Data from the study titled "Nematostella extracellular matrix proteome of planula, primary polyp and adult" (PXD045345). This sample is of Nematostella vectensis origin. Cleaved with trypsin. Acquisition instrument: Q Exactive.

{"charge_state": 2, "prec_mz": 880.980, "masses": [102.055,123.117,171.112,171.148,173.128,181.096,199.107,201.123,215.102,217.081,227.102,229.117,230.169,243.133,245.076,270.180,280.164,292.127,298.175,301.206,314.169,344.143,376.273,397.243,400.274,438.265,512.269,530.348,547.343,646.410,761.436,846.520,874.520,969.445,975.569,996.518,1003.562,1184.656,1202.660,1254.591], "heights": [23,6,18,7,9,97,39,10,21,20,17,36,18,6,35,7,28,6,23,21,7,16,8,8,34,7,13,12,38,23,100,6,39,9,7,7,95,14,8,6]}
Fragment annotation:
m/z 301.21: b1+
m/z 400.27: b2+
m/z 547.34: b3+
m/z 646.41: b4+
m/z 761.44: b5+
m/z 874.52: b6+
m/z 1003.56: b7+
m/z 229.12: y2-H2O+
m/z 344.14: y3-H2O+
m/z 846.52: a6+
m/z 975.57: a7+
m/z 171.11: internal-PT-CO
m/z 173.13: internal-TV-CO
m/z 181.10: internal-PT-H2O
m/z 199.11: internal-PT
m/z 201.12: internal-TV
m/z 215.10: internal-VD
m/z 217.08: internal-DE-CO
m/z 227.10: internal-EP
m/z 243.13: internal-LE
m/z 245.08: internal-DE
m/z 280.16: internal-PTV-H2O
m/z 298.18: internal-PTV
m/z 314.17: internal-VVD
m/z 397.24: internal-PTVV
m/z 512.27: internal-PTVVD
m/z 102.06: Imm-E
m/z 230.17: cleaved tag
Top hit: (tmt)-AVFVDLEPTVVDEV 99%
Mods: a TMT 6/10/11-plex tag on the N-terminus
Monoisotopic mass: 1759.9447 Da
Share of listed intensity explained: 89%
Bond coverage: 7 of 13
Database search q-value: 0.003
Measured neutral mass: 1759.945 Da
Specificity: one end was not made by the enzyme
Order taken from the database: P8-V14